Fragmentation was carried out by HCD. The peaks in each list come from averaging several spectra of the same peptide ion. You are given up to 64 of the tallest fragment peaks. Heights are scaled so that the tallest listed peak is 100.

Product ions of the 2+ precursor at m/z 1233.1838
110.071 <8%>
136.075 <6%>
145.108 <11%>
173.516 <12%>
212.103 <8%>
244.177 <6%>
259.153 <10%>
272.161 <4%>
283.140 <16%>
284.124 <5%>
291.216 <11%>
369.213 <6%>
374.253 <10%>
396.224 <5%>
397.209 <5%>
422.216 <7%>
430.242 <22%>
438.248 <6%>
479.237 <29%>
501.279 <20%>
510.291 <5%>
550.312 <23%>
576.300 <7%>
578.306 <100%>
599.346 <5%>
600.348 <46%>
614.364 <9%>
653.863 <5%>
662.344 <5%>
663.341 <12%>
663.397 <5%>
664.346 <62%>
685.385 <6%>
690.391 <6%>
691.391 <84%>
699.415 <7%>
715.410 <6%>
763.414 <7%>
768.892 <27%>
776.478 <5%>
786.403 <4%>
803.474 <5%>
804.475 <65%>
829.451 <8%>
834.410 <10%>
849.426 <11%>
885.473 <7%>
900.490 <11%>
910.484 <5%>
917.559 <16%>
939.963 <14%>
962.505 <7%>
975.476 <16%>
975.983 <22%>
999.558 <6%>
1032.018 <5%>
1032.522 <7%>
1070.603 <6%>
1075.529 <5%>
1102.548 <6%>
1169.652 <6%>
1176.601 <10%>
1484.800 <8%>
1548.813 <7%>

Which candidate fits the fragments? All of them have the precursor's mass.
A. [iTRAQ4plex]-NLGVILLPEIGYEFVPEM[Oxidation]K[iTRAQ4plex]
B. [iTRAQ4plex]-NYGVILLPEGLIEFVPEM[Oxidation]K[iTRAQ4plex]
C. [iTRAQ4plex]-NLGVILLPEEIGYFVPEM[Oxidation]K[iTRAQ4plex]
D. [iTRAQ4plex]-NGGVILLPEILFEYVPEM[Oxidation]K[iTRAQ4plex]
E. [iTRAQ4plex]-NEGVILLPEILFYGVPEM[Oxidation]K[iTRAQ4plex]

B, namely [iTRAQ4plex]-NYGVILLPEGLIEFVPEM[Oxidation]K[iTRAQ4plex]. The b and y ions that match come to 6 for A, 13 for B, 6 for C, 5 for D and 5 for E.

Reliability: 0.99
Marked peaks: 578.306 (b(4)); 691.391 (b(5)); 804.475 (b(6)); 664.346 (y(4)); 600.348 (y(4)-64); 479.237 (b(3)); 550.312 (a(4)); 917.559 (b(7)); 145.108 (cleaved tag); 291.216 (y(1)); 259.153 (b(1)); 374.253 (y(2)-64); 1484.800 (y(12)-64); 699.415 (y(5)-64); 1548.813 (y(12)); 763.414 (y(5)); 422.216 (b(2)); 438.248 (y(2)); 136.075 (imm. Y); 397.209 (internal LPEG); 910.484 (y(6)); 510.291 (internal PEGLI); 776.478 (a(6)); 284.124 (internal PEG); 663.397 (a(5))